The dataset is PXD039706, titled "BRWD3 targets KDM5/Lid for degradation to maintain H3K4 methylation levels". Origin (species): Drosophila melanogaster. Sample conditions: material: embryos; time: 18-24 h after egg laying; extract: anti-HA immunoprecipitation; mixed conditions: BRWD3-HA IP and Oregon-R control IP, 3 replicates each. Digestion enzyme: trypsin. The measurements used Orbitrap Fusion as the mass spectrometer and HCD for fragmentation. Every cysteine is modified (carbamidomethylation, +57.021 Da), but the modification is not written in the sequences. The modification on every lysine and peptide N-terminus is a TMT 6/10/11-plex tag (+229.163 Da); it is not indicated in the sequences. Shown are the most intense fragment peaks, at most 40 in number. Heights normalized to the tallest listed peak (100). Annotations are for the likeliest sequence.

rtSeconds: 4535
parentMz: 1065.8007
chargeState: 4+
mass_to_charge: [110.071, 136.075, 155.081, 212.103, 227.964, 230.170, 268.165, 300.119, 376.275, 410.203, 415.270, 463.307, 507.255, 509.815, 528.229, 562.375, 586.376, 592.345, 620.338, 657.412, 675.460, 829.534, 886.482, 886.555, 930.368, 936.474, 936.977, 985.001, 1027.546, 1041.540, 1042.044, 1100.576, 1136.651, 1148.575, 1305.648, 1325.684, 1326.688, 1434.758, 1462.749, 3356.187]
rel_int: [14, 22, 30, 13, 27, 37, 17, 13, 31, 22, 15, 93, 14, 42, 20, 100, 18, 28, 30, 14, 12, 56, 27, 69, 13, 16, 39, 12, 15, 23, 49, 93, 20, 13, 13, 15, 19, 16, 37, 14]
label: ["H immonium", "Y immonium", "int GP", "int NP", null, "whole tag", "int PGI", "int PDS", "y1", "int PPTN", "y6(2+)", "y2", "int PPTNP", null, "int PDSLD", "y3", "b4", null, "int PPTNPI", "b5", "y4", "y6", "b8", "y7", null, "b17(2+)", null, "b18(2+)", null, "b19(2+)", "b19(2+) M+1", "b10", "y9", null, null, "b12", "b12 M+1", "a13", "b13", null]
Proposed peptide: IGSVAGGDVDPQHPPTNPIPDSLDTGEDLSYGPGIVSK 90%
Modifications: only the fixed ones | Molecular formula: C181[13C]8H297N45[15N]2O64 | Intensity explained: 83% | Backbone bonds with an ion: 16 of 37 | Taxon: Drosophila melanogaster | Order not shown by the fragments: I1-V4, G6-D8, V9-D10, P11-Q12, P14-N17, P20-L29, S30-Y31, P33-G34